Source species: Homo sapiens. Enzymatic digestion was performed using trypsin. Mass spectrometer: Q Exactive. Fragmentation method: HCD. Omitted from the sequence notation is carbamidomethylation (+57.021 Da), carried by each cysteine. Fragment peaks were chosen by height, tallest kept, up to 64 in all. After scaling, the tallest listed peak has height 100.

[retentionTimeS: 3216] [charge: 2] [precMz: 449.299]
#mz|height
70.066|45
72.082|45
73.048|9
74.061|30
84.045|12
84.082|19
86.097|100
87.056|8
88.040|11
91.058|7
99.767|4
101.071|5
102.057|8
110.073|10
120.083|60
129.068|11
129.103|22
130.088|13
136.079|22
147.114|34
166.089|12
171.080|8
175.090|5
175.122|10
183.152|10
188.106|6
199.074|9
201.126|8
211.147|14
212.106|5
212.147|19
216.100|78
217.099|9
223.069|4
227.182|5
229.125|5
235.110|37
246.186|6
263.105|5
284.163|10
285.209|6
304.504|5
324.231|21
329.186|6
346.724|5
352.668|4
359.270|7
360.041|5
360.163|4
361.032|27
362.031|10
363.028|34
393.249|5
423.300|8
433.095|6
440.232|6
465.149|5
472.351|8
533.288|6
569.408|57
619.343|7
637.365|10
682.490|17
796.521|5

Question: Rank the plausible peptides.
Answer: TNIPLLVK (high, 99%)

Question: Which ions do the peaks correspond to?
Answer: 86.097 = imm L/I, 216.100 = b2, 569.408 = y5, 70.066 = imm P, 72.082 = imm V, 147.114 = y1, 74.061 = a1, 129.103 = y1-H2O, 324.231 = internal IPL, 84.082 = imm K-NH3, 682.490 = y6, 211.147 = internal IP, 130.088 = y1-NH3, 183.152 = internal IP-CO, 199.074 = b2-NH3, 423.300 = internal PLLV, 472.351 = y4, 87.056 = imm N, 359.270 = y3, 285.209 = y5^2, 246.186 = y2, 188.106 = a2, 329.186 = b3, 796.521 = y7